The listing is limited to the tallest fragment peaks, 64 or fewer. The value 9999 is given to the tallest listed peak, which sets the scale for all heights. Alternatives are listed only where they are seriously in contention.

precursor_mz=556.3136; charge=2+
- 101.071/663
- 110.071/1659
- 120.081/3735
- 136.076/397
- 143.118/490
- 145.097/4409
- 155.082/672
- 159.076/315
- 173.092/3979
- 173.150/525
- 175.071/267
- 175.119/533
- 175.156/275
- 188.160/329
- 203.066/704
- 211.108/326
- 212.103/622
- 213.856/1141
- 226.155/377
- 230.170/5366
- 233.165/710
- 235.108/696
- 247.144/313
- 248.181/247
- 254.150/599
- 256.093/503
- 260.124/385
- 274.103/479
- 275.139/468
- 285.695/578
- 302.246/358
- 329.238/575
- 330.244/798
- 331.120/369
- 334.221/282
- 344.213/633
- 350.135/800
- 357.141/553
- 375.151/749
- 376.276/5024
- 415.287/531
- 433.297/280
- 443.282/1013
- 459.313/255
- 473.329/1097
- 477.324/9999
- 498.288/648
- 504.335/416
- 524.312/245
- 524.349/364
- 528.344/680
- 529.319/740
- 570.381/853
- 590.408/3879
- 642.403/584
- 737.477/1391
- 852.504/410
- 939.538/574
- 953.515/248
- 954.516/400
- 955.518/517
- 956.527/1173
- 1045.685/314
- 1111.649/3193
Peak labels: y1 at 376.276, y2 at 477.324, y3 at 590.408, y4 at 737.477, y5 at 852.504, y6 at 939.538, b2 at 173.092, b3 at 260.124, b4 at 375.151, y2-H2O at 459.313, b2-H2O at 155.082, b4-H2O at 357.141, a2 at 145.097, internal AS at 159.076, internal SD-CO at 175.071, internal SD at 203.066, internal ASD-H2O at 256.093, internal ASD at 274.103, internal SDF at 350.135, Imm-F at 120.081, cleaved tag at 230.170
Possible sequences:
- TASDFITK[TMT6plex], probability 0.99
PTMs: a TMT 6/10/11-plex tag on K8
Elemental formula: C47[13C]4H83N10[15N]O16
Theoretical neutral mass: 1110.6124 Da
Error: +0.2 ppm
Explained intensity: 62%
Backbone bonds with an ion: 6 of 7
Protein match: Gelsolin (GSN, P06396)
Protein positions: 361-368
Measured neutral mass: 1110.613 Da

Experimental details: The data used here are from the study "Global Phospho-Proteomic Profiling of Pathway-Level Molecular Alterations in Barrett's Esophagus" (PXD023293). Species: Homo sapiens. Experimental condition: material: esophageal biopsy; multiplexed: Barrett's esophagus, paired adjacent normal and non-Barrett's control biopsies. The digesting enzyme was trypsin. The instrument was Q Exactive HF-X. Note that fragments of known charge are reported as if singly charged.